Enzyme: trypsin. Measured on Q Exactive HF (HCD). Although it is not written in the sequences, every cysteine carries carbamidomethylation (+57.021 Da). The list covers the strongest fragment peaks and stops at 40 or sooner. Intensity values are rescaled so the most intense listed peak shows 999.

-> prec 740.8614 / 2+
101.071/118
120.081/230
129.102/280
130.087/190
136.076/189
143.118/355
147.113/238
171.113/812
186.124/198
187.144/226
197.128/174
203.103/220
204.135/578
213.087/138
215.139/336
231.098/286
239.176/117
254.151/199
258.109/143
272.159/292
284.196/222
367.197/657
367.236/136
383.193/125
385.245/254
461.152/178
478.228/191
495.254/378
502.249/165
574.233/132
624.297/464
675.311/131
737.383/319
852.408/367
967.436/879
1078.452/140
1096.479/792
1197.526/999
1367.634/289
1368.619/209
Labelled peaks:
147.113 → y1
204.135 → y2
367.197 → y3
495.254 → y4
624.297 → y5
737.383 → y6
852.408 → y7
967.436 → y8
1096.479 → y9
1197.526 → y10
1367.634 → y12
171.113 → b2
284.196 → b3
385.245 → b4
129.102 → y1-18
130.087 → y1-17
186.124 → y2-18
478.228 → y4-17
675.311 → y12-18^2
367.236 → b4-18
143.118 → a2
187.144 → internal-LT-28
197.128 → internal-LT-18
203.103 → internal-TE-28
213.087 → internal-TE-18
215.139 → internal-LT
231.098 → internal-TE
254.151 → internal-GLT-18
258.109 → internal-EQ
272.159 → internal-GLT
461.152 → internal-TEDD
101.071 → Q immonium
136.076 → Y immonium
Candidates: {"LGLTEDDIEQYGK": "almost certain, 99%"}
Formula: C64H101N15O25
Calculated mass: 1479.7093 Da
Mass error: -0.7 ppm
Backbone bonds with an ion: 12 of 12
Observed mass: 1479.708 Da
Order taken from the database: none